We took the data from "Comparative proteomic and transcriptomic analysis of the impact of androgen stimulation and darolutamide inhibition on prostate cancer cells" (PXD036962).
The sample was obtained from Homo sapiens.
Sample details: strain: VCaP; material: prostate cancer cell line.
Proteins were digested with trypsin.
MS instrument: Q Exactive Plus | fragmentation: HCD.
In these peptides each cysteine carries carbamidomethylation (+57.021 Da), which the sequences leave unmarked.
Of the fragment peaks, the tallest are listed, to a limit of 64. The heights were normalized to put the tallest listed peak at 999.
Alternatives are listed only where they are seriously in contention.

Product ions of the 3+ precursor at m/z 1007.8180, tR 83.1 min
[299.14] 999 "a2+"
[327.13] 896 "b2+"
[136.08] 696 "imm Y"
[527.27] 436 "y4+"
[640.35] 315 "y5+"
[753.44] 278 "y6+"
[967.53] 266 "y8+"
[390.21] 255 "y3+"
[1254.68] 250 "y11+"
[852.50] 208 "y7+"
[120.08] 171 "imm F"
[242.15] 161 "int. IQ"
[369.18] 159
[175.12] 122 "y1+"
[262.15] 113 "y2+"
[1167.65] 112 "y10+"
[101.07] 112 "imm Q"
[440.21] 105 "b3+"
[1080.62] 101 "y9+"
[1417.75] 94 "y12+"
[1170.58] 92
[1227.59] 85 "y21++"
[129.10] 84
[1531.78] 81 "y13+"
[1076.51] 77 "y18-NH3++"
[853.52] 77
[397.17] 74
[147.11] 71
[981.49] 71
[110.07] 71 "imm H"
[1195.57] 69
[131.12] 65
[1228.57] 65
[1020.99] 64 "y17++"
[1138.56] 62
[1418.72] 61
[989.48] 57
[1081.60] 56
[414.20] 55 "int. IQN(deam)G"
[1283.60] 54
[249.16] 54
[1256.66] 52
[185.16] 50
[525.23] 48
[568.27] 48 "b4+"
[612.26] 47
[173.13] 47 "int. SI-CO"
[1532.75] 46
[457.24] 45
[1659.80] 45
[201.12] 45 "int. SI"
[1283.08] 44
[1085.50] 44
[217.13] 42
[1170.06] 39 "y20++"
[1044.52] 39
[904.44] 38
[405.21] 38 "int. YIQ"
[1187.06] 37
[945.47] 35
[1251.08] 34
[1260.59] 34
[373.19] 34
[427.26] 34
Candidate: YYIQN(deam)GIQSFM(ox)QNYSSIDVLLHQSR
Probability correct: 0.55
Other candidates: YYIQNGIQSFM(ox)QN(deam)YSSIDVLLHQSR [0.20]; YYIQNGIQ(deam)SFM(ox)QNYSSIDVLLHQSR [0.15]; YYIQNGIQSFM(ox)Q(deam)NYSSIDVLLHQSR [0.10]
The peaks do not settle the modification site.
Source protein: DNA-dependent protein kinase catalytic subunit (PRKDC, P78527)
Location: 3101-3125
Precursor neutral mass: 3020.432 Da